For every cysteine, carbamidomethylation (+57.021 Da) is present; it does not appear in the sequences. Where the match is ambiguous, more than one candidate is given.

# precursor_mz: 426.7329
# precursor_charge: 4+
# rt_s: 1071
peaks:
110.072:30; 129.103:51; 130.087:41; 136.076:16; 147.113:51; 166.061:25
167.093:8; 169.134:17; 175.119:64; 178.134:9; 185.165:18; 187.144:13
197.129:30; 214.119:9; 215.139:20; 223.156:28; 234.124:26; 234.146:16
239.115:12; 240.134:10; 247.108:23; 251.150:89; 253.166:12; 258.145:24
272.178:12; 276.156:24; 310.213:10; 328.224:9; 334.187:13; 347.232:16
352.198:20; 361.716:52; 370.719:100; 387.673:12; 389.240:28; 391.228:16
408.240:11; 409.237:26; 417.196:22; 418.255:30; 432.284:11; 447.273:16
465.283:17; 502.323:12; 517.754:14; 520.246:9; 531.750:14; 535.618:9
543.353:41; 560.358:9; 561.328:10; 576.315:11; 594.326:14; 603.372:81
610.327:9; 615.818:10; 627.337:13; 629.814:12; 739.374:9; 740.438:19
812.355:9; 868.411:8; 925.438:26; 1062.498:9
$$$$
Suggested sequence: VLRPENEEGHPVLSK
Certainty: probable, 90%
PTMs: none | Formula: C74H122N22O24 | Precursor error: +1.3 ppm | Backbone bonds with an ion: 6 of 14 | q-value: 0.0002 | Precursor neutral mass: 1702.902 Da
Assignments: [(147.113, "y1"), (129.103, "y1-H2O"), (543.353, "y5"), (130.087, "y1-NH3"), (110.072, "imm. H"), (215.139, "y4-NH3++"), (185.165, "a2"), (234.146, "y2"), (347.232, "y3"), (272.178, "y5++"), (629.814, "b11++"), (535.618, "y14+++")]

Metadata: Taxon: Moorella thermoacetica ATCC 39073. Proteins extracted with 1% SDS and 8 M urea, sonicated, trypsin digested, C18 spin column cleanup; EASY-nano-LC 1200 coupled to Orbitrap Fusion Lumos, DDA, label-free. Conditions of this sample: strain: ATCC 39073. Digestion enzyme: trypsin. Data were collected with HCD fragmentation on Orbitrap Fusion Lumos.